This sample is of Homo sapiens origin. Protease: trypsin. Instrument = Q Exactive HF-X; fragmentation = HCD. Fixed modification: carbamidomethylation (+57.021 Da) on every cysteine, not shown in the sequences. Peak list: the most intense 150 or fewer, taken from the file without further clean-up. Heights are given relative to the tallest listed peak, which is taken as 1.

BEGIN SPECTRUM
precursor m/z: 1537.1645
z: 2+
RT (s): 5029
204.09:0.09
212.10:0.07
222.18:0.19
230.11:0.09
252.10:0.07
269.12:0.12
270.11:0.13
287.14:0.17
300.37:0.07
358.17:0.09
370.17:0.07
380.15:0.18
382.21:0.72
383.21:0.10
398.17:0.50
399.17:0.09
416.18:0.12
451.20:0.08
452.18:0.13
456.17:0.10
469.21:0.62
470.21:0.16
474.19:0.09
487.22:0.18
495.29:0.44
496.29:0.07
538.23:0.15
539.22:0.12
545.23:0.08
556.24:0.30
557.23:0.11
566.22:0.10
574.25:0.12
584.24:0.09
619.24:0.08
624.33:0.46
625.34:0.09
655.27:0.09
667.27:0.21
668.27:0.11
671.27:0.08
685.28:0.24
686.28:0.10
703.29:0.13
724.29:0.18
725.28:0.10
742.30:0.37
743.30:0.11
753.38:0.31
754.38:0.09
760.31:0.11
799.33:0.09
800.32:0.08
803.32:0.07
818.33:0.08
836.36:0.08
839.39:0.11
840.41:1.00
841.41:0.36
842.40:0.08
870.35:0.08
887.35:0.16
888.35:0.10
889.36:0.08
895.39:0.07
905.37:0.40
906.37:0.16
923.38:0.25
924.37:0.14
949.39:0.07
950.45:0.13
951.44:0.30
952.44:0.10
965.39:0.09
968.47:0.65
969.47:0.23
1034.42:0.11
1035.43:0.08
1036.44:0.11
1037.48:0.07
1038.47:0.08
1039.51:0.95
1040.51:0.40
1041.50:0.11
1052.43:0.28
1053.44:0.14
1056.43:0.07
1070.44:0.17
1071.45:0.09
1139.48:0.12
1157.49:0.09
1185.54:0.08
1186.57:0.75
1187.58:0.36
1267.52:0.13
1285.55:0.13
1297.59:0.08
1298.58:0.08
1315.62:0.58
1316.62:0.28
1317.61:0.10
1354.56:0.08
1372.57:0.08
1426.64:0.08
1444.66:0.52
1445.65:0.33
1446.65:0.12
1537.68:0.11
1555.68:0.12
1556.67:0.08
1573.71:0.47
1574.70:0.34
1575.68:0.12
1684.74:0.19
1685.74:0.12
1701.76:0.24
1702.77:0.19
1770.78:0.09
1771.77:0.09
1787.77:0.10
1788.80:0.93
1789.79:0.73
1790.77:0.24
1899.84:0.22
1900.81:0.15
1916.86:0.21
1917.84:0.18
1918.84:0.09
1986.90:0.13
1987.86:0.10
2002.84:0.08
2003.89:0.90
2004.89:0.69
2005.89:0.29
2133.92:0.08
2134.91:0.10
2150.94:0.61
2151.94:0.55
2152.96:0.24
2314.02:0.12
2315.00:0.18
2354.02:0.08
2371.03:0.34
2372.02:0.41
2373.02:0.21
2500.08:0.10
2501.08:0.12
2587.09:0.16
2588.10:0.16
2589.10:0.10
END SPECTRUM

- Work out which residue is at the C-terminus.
  K, lysine.

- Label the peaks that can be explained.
  222.18  y2 +AK(+4.03)
382.21  y3 +C
495.29  y4 +L
624.33  y5 +E
753.38  y6 +E
840.41  y7 +S
968.47  y8 +Q
1039.51  y9 +A
1186.57  y10 +F
1315.62  y11 +E
1444.66  y12 +E
1573.71  y13 +E
1701.76  y14 +Q
1788.80  y15 +S
1916.86  y16 +Q
2003.89  y17 +S
2150.94  y18 +F
2314.02  y19 +Y
2371.03  y20 +G
2500.08  y21 +E
2587.09  y22 +S
416.18  b4
487.22  b5 +A
574.25  b6 +S
703.29  b7 +E
760.31  b8 +G
923.38  b9 +Y
1070.44  b10 +F
1157.49  b11 +S
1285.55  b12 +Q
1372.57  b13 +S
950.45  y8-H2O
951.44  y8-NH3
1426.64  y12-H2O
1555.68  y13-H2O
1684.74  y14-NH3
1770.78  y15-H2O
1899.84  y16-NH3
2354.02  y20-NH3
270.11  b3-H2O
398.17  b4-H2O
469.21  b5-H2O
556.24  b6-H2O
557.23  b6-NH3
685.28  b7-H2O
742.30  b8-H2O
905.37  b9-H2O
1052.43  b10-H2O
1139.48  b11-H2O
1267.52  b12-H2O
1354.56  b13-H2O
895.39  a9
212.10  int TQ-H2O
230.11  int TQ
269.12  int GTQ-H2O
287.14  int GTQ
358.17  int GTQA
383.21  y3 13C
470.21  b5-H2O 13C
496.29  y4 13C
625.34  y5 13C
686.28  b7-H2O 13C
743.30  b8-H2O 13C
754.38  y6 13C
841.41  y7 13C
906.37  b9-H2O 13C
952.44  y8-NH3 13C
969.47  y8 13C
1040.51  y9 13C
1053.44  b10-H2O 13C
1071.45  b10 13C
1187.58  y10 13C
1316.62  y11 13C
1445.65  y12 13C
1446.65  y12 13C2
1556.67  y13-H2O 13C
1574.70  y13 13C
1685.74  y14-NH3 13C
1702.77  y14 13C
1771.77  y15-H2O 13C
2004.89  y17 13C
2005.89  y17 13C2
2151.94  y18 13C
2152.96  y18 13C2
2372.02  y20 13C
2373.02  y20 13C2
2501.08  y21 13C
2588.10  y22 13C
2589.10  y22 13C2

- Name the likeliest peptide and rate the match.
  EGTQASEGYFSQSQEEEFAQSEELCAK(+4.03) (confidence 99%)

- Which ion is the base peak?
  The ion y7 accounts for m/z 840.41: the last 7 residues (SEELCAK), charge 1+.